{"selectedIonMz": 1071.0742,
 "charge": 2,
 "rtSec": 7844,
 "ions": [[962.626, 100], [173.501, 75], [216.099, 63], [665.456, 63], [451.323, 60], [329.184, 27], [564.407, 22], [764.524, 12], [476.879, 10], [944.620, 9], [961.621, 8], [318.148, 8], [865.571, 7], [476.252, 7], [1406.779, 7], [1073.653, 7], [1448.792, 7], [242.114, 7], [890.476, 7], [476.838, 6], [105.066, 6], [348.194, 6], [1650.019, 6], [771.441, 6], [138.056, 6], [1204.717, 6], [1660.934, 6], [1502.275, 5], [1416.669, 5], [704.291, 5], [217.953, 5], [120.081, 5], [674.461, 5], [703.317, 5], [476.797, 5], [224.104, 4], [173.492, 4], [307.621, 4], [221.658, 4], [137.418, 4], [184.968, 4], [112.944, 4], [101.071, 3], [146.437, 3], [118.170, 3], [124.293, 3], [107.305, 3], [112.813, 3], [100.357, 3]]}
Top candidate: SQIFSTASDNQPTVTIK[TMTpro] (prob. 0.99)
Molecular formula: C87[13C]7H154N22[15N]2O32
Error: +0.1 ppm
Bonds covered: 11 of 16
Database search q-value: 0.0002
Measured neutral mass: 2140.134 Da
Order not shown by the fragments: S1-Q2, S5-A7, S8-D9, N10-Q11
Peak identities: {"101.07": "imm. Q", "120.08": "imm. F", "216.10": "b2", "329.18": "b3", "348.19": "int. IFS", "451.32": "y1", "476.25": "b4", "564.41": "y2", "665.46": "y3", "764.52": "y4", "865.57": "y5", "944.62": "y6-H2O", "962.63": "y6", "1073.65": "y7-NH3", "1204.72": "y8", "1406.78": "y10"}

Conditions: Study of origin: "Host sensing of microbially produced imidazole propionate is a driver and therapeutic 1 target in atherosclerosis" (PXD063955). The sample material stems from Mus musculus. Proteolysis: trypsin. Tandem mass spectra were obtained on Orbitrap Fusion by means of HCD fragmentation.